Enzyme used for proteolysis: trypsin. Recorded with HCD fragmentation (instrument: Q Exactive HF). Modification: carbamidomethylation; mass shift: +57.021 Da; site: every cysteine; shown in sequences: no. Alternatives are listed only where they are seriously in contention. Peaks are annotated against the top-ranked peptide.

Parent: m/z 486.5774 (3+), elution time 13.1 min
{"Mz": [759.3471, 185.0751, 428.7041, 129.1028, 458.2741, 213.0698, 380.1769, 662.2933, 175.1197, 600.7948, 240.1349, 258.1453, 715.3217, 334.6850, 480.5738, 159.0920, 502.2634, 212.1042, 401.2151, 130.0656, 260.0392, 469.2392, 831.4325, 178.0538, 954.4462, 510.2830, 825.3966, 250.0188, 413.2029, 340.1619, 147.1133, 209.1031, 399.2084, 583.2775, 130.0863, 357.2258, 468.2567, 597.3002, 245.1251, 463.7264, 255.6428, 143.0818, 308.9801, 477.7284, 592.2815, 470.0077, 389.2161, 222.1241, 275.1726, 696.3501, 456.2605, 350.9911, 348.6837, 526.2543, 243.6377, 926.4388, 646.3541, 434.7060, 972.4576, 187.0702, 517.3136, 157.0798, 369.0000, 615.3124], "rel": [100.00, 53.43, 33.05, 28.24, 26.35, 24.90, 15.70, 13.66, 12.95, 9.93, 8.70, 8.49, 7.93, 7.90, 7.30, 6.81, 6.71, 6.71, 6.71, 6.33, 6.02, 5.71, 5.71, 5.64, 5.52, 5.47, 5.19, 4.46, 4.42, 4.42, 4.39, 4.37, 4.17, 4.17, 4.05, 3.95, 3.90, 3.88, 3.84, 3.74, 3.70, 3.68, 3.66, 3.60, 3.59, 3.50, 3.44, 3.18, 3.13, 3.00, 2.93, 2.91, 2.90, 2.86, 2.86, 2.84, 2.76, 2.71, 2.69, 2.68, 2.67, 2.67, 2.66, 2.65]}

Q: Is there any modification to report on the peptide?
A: The answer is no.

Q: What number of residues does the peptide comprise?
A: 11 residues in total.

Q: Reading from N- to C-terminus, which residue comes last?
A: Lysine, symbol K.

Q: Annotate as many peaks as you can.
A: 147.1133 [y1]; 275.1726 [y2]; 389.2161 [y3]; 243.6377 [y4²⁺]; 615.3124 [y5]; 600.7948 [y9²⁺]; 258.1453 [b2]; 972.4576 [b7]; 592.2815 [b9²⁺]; 129.1028 [y1-H2O]; 130.0863 [y1-NH3]; 468.2567 [y4-H2O]; 469.2392 [y4-NH3]; 597.3002 [y5-H2O]; 240.1349 [b2-H2O]; 510.2830 [b4-H2O]; 255.6428 [b4-H2O²⁺]; 348.6837 [b5-H2O²⁺]; 825.3966 [b6-H2O]; 413.2029 [b6-H2O²⁺]; 954.4462 [b7-H2O]; 477.7284 [b7-H2O²⁺]; 526.2543 [b8-H2O²⁺]; 583.2775 [b9-H2O²⁺]; 480.5738 [p-H2O³⁺]; 340.1619 [internal PNQ]; 159.0920 [imm W]

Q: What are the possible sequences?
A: EKNRWEEPNQK
Posterior probability: 99%

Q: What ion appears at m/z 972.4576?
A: The m/z 972.4576 peak is b7, meaning the first 7 residues (EKNRWEE), charge 1+.

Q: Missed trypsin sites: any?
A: Yes, 2: after K2 and R4.

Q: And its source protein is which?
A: Complement C3 (C3, Q2UVX4, Bos taurus), residues 1215 to 1225.

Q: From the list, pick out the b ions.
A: b2, b7 and b9.